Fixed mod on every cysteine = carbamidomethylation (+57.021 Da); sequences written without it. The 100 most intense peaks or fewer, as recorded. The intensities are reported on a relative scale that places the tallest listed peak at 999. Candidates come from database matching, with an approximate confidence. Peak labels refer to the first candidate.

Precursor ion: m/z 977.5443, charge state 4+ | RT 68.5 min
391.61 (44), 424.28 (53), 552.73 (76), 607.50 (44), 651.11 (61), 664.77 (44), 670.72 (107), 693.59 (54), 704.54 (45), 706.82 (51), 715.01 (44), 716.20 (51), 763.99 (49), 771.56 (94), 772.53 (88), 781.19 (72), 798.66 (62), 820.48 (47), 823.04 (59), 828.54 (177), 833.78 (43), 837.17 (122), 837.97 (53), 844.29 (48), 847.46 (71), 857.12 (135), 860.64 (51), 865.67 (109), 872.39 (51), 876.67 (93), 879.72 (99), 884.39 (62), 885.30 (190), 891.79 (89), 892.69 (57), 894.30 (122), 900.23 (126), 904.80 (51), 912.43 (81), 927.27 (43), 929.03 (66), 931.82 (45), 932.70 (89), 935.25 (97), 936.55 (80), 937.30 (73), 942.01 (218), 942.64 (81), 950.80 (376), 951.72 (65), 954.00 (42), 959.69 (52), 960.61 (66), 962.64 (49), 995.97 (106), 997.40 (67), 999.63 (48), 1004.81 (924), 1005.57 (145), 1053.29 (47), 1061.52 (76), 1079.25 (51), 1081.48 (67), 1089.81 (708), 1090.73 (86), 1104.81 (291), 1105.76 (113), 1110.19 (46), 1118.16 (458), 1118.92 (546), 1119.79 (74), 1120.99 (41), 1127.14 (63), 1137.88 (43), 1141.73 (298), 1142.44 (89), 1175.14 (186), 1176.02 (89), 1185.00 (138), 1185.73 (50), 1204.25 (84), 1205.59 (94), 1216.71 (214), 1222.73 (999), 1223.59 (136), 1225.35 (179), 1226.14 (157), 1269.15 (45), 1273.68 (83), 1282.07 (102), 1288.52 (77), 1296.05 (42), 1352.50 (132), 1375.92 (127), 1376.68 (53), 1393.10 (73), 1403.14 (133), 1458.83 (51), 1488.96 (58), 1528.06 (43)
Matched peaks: 424.28 y4, 693.59 y7, 879.72 y9, 1104.81 y11, 1205.59 y12, 1375.92 y14, 1488.96 y15, 1004.81 y20++, 1061.52 y21++, 1118.16 y23++, 1175.14 y24++, 1225.35 y25++, 1282.07 y26++, 1222.73 y37+++, 1458.83 b14, 837.17 b16++, 865.67 b17++, 894.30 b18++, 950.80 b19++, 771.56 b8-H2O or b15-H2O++, 1141.73 b23++ or y34+++, 1105.76 y11 M+1
Possible identities:
- LEGGEGVFESIRALTLGGIPVVSHLGLTPQSVGVLGGYK, 90%
Elemental formula: C177H288N46O53; Calculated monoisotopic mass: 3906.1255 Da; Share of listed intensity explained: 41%; Cleavages seen: 15 of 38; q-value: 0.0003; Protein match: 3-methyl-2-oxobutanoate hydroxymethyltransferase (panB, P52996); Taxon: Bacillus subtilis; Residues whose order the peaks leave open: L1-E2, G3-A13, P20-H24, G26-L27, P29-Q30, S31-V32, G33-L35, G36-K39

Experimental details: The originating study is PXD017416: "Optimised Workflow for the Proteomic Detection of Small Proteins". Source species: Bacillus subtilis subsp. subtilis str. 168. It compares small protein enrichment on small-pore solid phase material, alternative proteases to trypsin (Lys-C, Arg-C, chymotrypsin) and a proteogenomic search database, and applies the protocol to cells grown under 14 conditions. Experimental condition: strain: 168 trp+; material: cells (intracellular proteins); extract: Lys-C digest; method: LTQ Orbitrap Elite, CID. Enzyme: trypsin. Ion dissociation was performed by CID. Fragment m/z values are accurate only to about 0.5.